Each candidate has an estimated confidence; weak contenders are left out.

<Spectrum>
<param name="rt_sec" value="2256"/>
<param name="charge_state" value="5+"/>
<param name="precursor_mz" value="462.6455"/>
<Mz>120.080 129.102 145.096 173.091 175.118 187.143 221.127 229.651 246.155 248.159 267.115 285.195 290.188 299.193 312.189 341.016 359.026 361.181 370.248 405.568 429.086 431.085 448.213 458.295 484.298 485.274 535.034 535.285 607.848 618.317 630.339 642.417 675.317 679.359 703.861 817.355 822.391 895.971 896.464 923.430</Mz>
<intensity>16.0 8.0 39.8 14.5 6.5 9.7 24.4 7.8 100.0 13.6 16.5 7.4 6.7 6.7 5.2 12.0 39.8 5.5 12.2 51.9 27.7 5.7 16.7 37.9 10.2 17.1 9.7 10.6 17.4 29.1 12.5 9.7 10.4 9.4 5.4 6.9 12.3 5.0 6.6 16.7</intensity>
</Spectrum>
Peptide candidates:
#1 TATFQQRFDARQKIGLSDAR | fairly high
PTMs: none
Molecular formula: C99H161N33O31
Monoisotopic mass: 2308.2036 Da
Mass error: -5.4 ppm
Protein: Polymerase delta-interacting protein 3 (POLDIP3, Q9BY77)
Residues: 47-66
Observed mass: 2308.191 Da
Annotated peaks:
ion	m/z
Imm-F	120.080
a2	145.096
b2	173.091
y1	175.118
y2	246.155
y3	361.181
y11+++	405.568
y4	448.213
int ARQK	484.298
y9-H2O++	485.274
y11++	607.848
y6	618.317
y16+++	630.339
y17+++	679.359

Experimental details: The sample was obtained from Homo sapiens. Digested with trypsin. Fragmented using HCD.